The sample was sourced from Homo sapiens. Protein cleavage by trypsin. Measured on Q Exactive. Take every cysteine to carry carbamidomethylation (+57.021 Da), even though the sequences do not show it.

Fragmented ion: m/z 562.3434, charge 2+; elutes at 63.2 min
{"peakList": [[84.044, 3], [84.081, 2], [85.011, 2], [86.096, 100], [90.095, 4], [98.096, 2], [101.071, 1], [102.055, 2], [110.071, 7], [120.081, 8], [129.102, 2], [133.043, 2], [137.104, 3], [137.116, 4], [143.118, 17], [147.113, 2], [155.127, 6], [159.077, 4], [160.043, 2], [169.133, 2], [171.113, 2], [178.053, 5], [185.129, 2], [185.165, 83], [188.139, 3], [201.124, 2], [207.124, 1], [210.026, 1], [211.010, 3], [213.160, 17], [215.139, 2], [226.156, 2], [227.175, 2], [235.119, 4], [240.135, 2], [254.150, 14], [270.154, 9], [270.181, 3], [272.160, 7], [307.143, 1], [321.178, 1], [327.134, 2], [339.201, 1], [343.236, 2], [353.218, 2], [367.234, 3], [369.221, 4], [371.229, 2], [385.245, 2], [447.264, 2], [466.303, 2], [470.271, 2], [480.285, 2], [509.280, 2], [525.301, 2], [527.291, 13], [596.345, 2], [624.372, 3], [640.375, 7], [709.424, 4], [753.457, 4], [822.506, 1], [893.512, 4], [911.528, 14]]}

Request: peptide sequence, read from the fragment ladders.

The precursor at m/z 562.3434, charge 2+, has a neutral mass of 1122.672 Da.

y ladder from the C-terminus, baseline water + proton = 19.018:
y1 155.127: +136.109 = K(+8.01)
y2 270.154: +115.027 = D
y3 369.221: +99.067 = V
y4 470.271: +101.050 = T
y5 527.291: +57.020 = G
y6 640.375: +113.084 = L/I
y7 753.457: +113.082 = L/I
y9 911.528: +158.071 = possibly A + S, or G + T (order not shown)
Subtract the last y ion from the whole peptide (MH+): 212.15 = possibly L/I + V (order not shown)

Beginning at a proton (1.007), read the b ions from the N-terminus:
b2 213.160: +212.153 = possibly L/I + V (order not shown)
b3 270.181: +57.021 = G
b4 371.229: +101.048 = T

Sequence with mass gaps: [212.153]GTLLGTVDK[Label:13C(6)15N(2)]. Leu and Ile weigh the same, so both are written L.

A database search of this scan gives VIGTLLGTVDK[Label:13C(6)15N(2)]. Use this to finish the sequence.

212.153: VI, 212.152 by calculation
Whole peptide: calculated 1122.674 Da, measured 1122.672.

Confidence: 0.99
Fragment ions: {"imm L/I": 86.096, "y1-H2O": 137.116, "int IG-CO": 143.118, "y1": 155.127, "int GT": 159.077, "int IG": 171.113, "a2": 185.165, "int TV": 201.124, "b2": 213.160, "int TL": 215.139, "int LL": 227.175, "int IGT-H2O": 254.150, "y2": 270.154, "b3": 270.181, "int IGT": 272.160, "a4": 343.236, "b4-H2O": 353.218, "y3": 369.221, "b4": 371.229, "int IGTL": 385.245, "y9-H2O++": 447.264, "b5-H2O": 466.303, "y4": 470.271, "y5-H2O": 509.280, "y5": 527.291, "y6": 640.375, "y7": 753.457, "y9-H2O": 893.512, "y9": 911.528}